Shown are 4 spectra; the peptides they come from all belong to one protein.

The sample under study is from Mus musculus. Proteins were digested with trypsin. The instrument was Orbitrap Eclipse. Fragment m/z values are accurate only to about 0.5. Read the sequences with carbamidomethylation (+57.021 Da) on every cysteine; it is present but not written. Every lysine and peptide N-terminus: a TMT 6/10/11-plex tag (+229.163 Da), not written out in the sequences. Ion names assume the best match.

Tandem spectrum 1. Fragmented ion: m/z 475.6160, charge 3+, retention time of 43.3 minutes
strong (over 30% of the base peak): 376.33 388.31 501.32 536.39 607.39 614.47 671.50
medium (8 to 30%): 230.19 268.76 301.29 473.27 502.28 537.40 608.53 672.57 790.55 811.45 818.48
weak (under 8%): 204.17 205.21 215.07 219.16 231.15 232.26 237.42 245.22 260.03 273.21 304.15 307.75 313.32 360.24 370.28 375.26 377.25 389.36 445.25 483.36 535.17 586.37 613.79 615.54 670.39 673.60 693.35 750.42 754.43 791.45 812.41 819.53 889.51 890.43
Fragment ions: 376.33 (y1 +K), 536.39 (y2 +C), 268.76 (y2 2+), 607.39 (y3 +A), 754.43 (y4 +F), 811.45 (y5 +G), 301.29 (b1 +A), 388.31 (b2 +S), 501.32 (b3 +I), 614.47 (b4 +L), 307.75 (b4 2+), 671.50 (b5 +G), 818.48 (b6 +F), 445.25 (b7 2+ +A), 370.28 (b2-H2O), 483.36 (b3-H2O), 273.21 (a1), 360.24 (a2), 473.27 (a3), 790.55 (a6), 377.25 (y1 M+1), 389.36 (b2 M+1), 502.28 (b3 M+1), 537.40 (y2 M+1), 608.53 (y3 M+1), 615.54 (b4 M+1), 672.57 (b5 M+1), 812.41 (y5 M+1), 819.53 (b6 M+1)
Peptide: ASILGFACK [0.99]

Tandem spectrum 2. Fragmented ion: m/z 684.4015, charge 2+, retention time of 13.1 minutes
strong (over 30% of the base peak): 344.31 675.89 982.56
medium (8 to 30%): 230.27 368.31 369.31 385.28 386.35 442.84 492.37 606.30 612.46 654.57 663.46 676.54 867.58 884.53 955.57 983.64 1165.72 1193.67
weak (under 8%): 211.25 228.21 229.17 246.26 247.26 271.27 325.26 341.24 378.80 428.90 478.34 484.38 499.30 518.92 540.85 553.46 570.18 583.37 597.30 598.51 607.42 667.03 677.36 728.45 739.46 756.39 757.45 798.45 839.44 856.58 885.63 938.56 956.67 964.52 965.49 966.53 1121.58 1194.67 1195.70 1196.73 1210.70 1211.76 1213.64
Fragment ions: 385.28 (y3 +PIR), 484.38 (y4 +V), 612.46 (y5 +Q), 798.45 (y7 +GE), 982.56 (y9 +PS), 386.35 (b1 +R), 756.39 (b5), 884.53 (b6 +Q), 442.84 (b6 2+), 1193.67 (b9 +VPI), 271.27 (y2-NH3), 368.31 (y3-NH3), 964.52 (y9-H2O), 553.46 (b3-NH3), 739.46 (b5-NH3), 966.53 (b7-NH3), 728.45 (a5), 856.58 (a6), 955.57 (a7), 1165.72 (a9), 867.58 (b6-NH3 or y8-H2O), 675.89 (parent-H2O 2+), 757.45 (b5 M+1), 1194.67 (b9 M+1)
Peptide: RPSGEQVPIR [0.99]

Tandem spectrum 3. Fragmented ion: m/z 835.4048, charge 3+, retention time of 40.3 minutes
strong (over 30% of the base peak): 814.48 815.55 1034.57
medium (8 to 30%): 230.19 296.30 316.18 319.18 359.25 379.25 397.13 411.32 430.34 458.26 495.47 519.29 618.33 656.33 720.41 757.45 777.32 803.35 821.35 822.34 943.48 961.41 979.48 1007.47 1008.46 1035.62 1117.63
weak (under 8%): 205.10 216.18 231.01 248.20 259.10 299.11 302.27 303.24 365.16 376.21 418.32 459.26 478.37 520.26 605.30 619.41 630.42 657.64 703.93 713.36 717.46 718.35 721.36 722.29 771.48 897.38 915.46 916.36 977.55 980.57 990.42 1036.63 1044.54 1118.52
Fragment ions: 319.18 (y3 +SGR), 418.32 (y4 +V), 519.29 (y5 +T), 618.33 (y6 +V), 717.46 (y7 +V), 814.48 (y8 +P), 977.55 (y9 +Y), 1034.57 (y10 +G), 359.25 (b1 +E), 458.26 (b2 +V), 605.30 (b3 +M[Oxidation]), 720.41 (b4 +D), 821.35 (b5 +T), 411.32 (b5 2+), 1007.47 (b6 +W), 803.35 (b5-H2O), 430.34 (a2), 979.48 (a6), 520.26 (y5 M+1), 619.41 (y6 M+1), 721.36 (b4 M+1), 815.55 (y8 M+1), 822.34 (b5 M+1), 1035.62 (y10 M+1)
Peptide: EVM[Oxidation]DTWTSQM[Oxidation]GYPVVTVSGR [0.99]

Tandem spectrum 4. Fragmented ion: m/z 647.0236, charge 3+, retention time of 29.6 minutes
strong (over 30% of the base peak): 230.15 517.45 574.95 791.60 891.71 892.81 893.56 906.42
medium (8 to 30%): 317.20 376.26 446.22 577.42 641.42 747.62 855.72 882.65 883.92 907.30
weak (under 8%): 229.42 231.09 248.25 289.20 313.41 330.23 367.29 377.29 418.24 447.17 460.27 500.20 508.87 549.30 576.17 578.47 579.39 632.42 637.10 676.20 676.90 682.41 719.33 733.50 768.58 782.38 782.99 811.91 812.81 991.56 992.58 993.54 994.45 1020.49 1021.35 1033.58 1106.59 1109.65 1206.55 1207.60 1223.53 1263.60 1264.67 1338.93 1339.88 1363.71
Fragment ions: 376.26 (y1 +K), 733.50 (y2 +K), 367.29 (y2 2+), 1033.58 (y4 +NW), 517.45 (y4 2+), 574.95 (y5 2+ +D), 632.42 (y6 2+ +D), 747.62 (y8 2+ +MV), 811.91 (y9 2+ +E), 317.20 (b1 +S), 446.22 (b2 +E), 577.42 (b3 +M), 906.42 (b6 +VDD), 1020.49 (b7 +N), 1206.55 (b8 +W), 782.38 (b9 2+ +K), 418.24 (a2), 549.30 (a3), 641.42 (parent-H2O 3+), 377.29 (y1 M+1), 447.17 (b2 M+1), 578.47 (b3 M+1), 907.30 (b6 M+1), 1021.35 (b7 M+1), 1207.60 (b8 M+1)
Peptide: SEMVDDNWKK [0.99]

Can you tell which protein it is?
Glutamyl aminopeptidase (Enpep, P16406).

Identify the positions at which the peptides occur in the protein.
RPSGEQVPIR (141-150), SEMVDDNWKK (256-265), EVMDTWTSQMGYPVVTVSGR (525-544), ASILGFACK (737-745).

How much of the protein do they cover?
49 of 945 amino acid residues (5%).